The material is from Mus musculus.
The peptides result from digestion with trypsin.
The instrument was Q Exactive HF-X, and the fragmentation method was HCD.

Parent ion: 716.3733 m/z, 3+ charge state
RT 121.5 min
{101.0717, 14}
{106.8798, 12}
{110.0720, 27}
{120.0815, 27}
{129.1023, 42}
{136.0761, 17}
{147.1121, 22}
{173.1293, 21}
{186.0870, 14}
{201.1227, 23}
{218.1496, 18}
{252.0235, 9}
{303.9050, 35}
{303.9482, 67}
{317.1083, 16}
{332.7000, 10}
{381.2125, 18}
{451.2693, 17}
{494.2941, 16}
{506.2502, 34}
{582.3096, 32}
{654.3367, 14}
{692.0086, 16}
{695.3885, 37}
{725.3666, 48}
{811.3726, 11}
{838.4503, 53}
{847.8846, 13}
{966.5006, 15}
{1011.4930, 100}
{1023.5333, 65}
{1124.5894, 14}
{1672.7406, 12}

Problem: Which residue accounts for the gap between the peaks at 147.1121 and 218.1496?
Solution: The two peaks differ by 71.0375; this matches alanine (A), residue mass 71.0371.

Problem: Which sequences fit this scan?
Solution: SLLHMISNDIGQLAC(cam)LYAK
ID confidence: 0.99

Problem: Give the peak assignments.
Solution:
147.1121 y1
218.1496 y2
381.2125 y3
494.2941 y4
654.3367 y5
725.3666 y6
838.4503 y7
966.5006 y8
1023.5333 y9
201.1227 b2
451.2693 b4
582.3096 b5
695.3885 b6
1011.4930 b9
506.2502 b9++
1124.5894 b10
129.1023 y1-H2O
173.1293 a2
186.0870 int(GQ)
317.1083 int(SND)
101.0717 imm. Q
110.0720 imm. H
136.0761 imm. Y

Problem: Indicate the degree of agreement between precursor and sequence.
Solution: Error in ppm: +3.1 (calculated m/z 716.3711).

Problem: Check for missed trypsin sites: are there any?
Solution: Count: 0.

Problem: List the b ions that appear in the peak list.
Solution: b2, b4, b5, b6, b9 and b10.